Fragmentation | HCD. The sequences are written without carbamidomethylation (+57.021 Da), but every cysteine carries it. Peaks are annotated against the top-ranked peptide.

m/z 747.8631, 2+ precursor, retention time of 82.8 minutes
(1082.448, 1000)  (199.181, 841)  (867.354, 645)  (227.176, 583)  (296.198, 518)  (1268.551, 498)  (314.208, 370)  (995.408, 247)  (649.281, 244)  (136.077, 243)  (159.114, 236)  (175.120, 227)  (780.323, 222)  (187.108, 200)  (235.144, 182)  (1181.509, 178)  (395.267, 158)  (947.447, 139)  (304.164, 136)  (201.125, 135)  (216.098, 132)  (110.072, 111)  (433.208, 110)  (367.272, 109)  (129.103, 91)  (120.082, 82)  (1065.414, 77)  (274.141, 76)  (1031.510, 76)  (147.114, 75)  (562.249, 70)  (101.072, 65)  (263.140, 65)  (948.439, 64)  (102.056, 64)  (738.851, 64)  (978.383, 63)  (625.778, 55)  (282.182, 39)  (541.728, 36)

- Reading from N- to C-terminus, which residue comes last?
  Arginine, R.

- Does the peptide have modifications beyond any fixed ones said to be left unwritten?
  None.

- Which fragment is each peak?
  175.120 y1 +R, 304.164 y2 +E, 433.208 y3 +E, 562.249 y4 +E, 649.281 y5 +S, 780.323 y6 +M, 867.354 y7 +S, 995.408 y8 +Q, 1082.448 y9 +S, 541.728 y9++, 1181.509 y10 +V, 1268.551 y11 +S, 227.176 b2 +LL, 314.208 b3 +S, 978.383 y8-NH3, 1065.414 y9-NH3, 625.778 y11-H2O++, 296.198 b3-H2O, 395.267 b4-H2O, 199.181 a2, 738.851 parent-H2O++, 159.114 internal-SV-CO, 187.108 internal-SV, 201.125 internal-LS, 216.098 internal-SQ, 274.141 internal-SVS, 101.072 imm Q, 102.056 imm E

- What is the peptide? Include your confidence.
  LLSVSQSMSEEER [0.99]

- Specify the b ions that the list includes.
  b2 and b3.

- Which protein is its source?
  Selenide, water dikinase 2 (SEPHS2, Q99611), residues 176 to 188.